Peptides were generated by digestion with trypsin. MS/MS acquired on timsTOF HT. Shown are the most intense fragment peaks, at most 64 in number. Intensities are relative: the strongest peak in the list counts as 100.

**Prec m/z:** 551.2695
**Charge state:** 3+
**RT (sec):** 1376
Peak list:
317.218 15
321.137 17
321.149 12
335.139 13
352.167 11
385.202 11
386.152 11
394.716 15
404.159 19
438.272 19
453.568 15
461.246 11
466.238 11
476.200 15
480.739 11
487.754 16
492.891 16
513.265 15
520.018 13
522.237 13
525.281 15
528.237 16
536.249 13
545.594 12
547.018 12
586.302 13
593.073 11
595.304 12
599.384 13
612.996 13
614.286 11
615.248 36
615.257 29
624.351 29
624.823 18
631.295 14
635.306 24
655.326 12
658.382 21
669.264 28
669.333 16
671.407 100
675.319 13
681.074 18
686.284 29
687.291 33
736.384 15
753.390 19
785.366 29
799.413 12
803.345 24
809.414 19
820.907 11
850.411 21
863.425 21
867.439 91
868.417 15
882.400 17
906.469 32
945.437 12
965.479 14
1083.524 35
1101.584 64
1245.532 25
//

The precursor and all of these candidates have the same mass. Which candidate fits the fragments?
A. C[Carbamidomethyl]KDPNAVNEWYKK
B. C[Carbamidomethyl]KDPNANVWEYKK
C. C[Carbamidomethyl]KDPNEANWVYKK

(A)

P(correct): 99%
Fragment ions:
m/z 867.439: y6
m/z 615.257: b5
m/z 624.351: y4
m/z 785.366: b7
m/z 669.264: b6-NH3
m/z 850.411: y6-NH3
m/z 438.272: y3
m/z 753.390: y5
m/z 404.159: b3
m/z 624.823: y10++
m/z 335.139: b6-NH3++
m/z 545.594: precursor-NH3+++
m/z 386.152: b3-H2O